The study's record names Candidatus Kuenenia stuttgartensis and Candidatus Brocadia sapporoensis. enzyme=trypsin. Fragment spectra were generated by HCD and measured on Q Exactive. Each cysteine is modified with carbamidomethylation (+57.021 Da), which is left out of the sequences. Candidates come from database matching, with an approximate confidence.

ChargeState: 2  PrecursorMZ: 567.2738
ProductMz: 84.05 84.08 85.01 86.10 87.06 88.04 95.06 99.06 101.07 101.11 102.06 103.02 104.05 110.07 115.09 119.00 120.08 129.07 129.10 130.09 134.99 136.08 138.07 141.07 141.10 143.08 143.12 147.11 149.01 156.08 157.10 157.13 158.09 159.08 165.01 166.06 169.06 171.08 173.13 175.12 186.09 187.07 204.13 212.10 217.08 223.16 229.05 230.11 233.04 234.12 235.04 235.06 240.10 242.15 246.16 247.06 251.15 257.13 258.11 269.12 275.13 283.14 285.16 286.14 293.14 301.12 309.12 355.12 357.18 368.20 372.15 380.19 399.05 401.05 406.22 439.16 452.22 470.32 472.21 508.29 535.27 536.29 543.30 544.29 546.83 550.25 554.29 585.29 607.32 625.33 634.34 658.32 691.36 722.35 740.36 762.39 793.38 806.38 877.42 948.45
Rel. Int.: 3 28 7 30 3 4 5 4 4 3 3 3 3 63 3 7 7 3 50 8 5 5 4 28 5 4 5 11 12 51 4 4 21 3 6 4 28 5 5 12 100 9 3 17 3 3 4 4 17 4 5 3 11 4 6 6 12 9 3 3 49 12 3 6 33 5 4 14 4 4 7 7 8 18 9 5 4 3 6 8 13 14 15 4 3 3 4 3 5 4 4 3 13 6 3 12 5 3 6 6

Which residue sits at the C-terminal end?
Residue: histidine (H).

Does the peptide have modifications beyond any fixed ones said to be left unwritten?
No modification to report.

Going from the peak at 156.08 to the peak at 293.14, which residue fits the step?
gap=137.06; residue=histidine (H); residue mass=137.06

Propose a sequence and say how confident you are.
ANADAGVEIHH - 99%

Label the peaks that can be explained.
imm E-H2O at 84.05; imm L/I at 86.10; imm N at 87.06; imm D at 88.04; internal AG-CO at 101.07; imm E at 102.06; imm H at 110.07; internal AG at 129.07; internal GV-CO at 129.10; y1-H2O at 138.07; y1 at 156.08; internal GV at 157.10; a2 at 158.09; internal AD-CO at 159.08; b2-NH3 at 169.06; b2 at 186.09; internal AD at 187.07; internal IH-CO at 223.16; b3-NH3 at 240.10; internal IH at 251.15; b3 at 257.13; internal ADA at 258.11; y2-H2O at 275.13; internal GVE at 286.14; y2 at 293.14; internal NAD at 301.12; b4-NH3 at 355.12; internal AGVE at 357.18; b4 at 372.15; internal EIH at 380.19; y3 at 406.22; y4 at 535.27; y5 at 634.34; y6 at 691.36; y7 at 762.39; y8 at 877.42; y9 at 948.45